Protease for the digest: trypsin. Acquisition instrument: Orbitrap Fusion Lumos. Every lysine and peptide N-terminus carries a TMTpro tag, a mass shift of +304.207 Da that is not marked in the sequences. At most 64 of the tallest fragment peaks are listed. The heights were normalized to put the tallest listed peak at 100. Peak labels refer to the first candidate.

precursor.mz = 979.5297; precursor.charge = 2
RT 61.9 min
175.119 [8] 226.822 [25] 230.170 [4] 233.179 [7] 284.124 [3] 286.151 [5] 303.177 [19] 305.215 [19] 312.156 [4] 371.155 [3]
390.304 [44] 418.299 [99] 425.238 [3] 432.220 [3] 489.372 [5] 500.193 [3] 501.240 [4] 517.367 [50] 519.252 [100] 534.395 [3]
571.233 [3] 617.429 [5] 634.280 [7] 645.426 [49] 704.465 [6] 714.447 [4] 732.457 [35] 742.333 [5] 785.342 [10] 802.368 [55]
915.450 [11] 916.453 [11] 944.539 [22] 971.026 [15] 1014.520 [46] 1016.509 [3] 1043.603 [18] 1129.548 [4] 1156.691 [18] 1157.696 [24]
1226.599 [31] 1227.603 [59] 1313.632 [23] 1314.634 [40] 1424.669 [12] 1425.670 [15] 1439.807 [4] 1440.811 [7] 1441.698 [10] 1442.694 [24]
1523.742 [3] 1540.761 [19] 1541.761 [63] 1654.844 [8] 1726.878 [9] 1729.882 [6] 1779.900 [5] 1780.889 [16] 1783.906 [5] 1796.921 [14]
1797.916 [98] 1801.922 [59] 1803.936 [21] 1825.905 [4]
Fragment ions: 175.119 y1; 303.177 y3; 432.220 y4; 519.252 y5; 634.280 y6; 802.368 y8; 915.450 y9; 1014.520 y10; 1129.548 y11; 1226.599 y12; 1313.632 y13; 1441.698 y14; 1540.761 y15; 418.299 b1; 517.367 b2; 645.426 b3; 732.457 b4; 944.539 b6; 1043.603 b7; 1156.691 b8; 1439.807 b11; 286.151 y3-NH3; 501.240 y5-H2O; 785.342 y8-NH3; 1424.669 y14-NH3; 1523.742 y15-NH3; 714.447 b4-H2O; 390.304 a1; 489.372 a2; 617.429 a3; 704.465 a4; 284.124 int(PAD); 312.156 int(PDV); 371.155 int(PADS); 425.238 int(PDVI); 571.233 int(PADSEA); 305.215 whole tag; 916.453 y9 M+1; 1157.696 b8 M+1; 1425.670 y14-NH3 M+1
Peptide matches:
  IVQSPDVIPADSEAGR 99%
PTMs: only the fixed ones
Chemical formula: C78[13C]7H141N21[15N]2O29
Calculated monoisotopic mass: 1957.0441 Da
Error: +0.4 ppm
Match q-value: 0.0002
Precursor neutral mass: 1957.045 Da
Stretches of unproven order: P9-A10, A14-G15